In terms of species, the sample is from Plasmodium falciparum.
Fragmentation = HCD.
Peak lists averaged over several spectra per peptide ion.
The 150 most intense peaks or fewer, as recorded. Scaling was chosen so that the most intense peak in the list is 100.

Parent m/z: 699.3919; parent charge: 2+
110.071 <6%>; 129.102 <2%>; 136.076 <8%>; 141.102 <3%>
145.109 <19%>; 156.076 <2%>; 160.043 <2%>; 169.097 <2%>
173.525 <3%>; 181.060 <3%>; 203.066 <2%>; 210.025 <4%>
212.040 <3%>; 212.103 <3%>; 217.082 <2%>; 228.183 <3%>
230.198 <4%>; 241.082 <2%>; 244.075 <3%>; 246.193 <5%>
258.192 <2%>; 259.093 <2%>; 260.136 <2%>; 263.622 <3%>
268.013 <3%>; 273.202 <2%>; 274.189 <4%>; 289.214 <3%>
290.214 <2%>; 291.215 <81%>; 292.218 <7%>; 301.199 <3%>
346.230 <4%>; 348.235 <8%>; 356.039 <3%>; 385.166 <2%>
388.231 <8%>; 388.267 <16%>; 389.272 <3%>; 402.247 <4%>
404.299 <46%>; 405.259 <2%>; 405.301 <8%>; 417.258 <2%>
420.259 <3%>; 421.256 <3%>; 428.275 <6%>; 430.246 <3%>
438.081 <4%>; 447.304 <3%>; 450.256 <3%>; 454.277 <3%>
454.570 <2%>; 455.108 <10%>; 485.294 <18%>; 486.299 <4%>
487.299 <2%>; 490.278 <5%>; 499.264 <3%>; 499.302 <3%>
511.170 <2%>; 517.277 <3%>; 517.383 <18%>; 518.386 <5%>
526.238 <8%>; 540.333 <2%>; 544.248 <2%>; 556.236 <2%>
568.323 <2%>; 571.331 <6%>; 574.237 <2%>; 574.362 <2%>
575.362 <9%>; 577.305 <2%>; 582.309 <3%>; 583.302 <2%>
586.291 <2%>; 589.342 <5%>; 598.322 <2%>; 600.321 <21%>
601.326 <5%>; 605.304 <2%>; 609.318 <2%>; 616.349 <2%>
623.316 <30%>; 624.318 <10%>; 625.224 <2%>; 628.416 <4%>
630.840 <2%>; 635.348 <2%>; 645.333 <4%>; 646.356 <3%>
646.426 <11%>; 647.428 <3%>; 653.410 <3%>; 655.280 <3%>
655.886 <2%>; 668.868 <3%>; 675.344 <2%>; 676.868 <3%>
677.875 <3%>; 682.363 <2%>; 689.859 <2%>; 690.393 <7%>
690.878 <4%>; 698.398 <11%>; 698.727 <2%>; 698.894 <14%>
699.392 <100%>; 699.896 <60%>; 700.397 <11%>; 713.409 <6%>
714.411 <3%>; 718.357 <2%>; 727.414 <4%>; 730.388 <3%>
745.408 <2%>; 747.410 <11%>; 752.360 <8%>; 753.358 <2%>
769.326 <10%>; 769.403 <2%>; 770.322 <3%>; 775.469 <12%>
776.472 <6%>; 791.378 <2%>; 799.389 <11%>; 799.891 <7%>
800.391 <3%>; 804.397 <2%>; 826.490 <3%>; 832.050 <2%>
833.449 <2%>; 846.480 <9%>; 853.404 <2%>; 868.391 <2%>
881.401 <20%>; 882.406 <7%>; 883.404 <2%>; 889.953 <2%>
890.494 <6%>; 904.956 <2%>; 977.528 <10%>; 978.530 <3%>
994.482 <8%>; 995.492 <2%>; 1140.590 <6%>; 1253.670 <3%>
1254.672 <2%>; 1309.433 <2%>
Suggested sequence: [+144.1021]-LYSDEEIIK[+144.1021] (prob. 99%)
Modified residues: an iTRAQ 4-plex tag on the N-terminus and an iTRAQ 4-plex tag on K9; Calculated mass: 1396.7693 Da; Explained intensity: 57%; Bonds covered: 8 of 8; Residues whose order the peaks leave open: none
Peak identities:
- immonium Y, 136.08
- intact tag, 145.11
- internal-SD, 203.07
- a1, 230.20
- internal-EE-H2O, 241.08
- b1, 258.19
- internal-EE, 259.09
- y1-H2O, 273.20
- y1-NH3, 274.19
- y1, 291.22
- y1+i, 292.22
- y2, 404.30
- y2+i, 405.30
- b2, 421.26
- b3-H2O, 490.28
- y3, 517.38
- y3+i, 518.39
- b4-H2O, 605.30
- b4, 623.32
- b4+i, 624.32
- y4-H2O, 628.42
- y4, 646.43
- y4+i, 647.43
- parent-H2O^2, 690.39
- parent-NH3^2, 690.88
- parent^2, 699.39
- parent^2+i, 699.90
- parent^2+2i, 700.40
- b5, 752.36
- b5+i, 753.36
- y5, 775.47
- y5+i, 776.47
- a6, 853.40
- b6, 881.40
- b6+i, 882.41
- b6+2i, 883.40
- y6, 890.49
- y7, 977.53
- y7+i, 978.53
- b7, 994.48
- b7+i, 995.49
- y8, 1140.59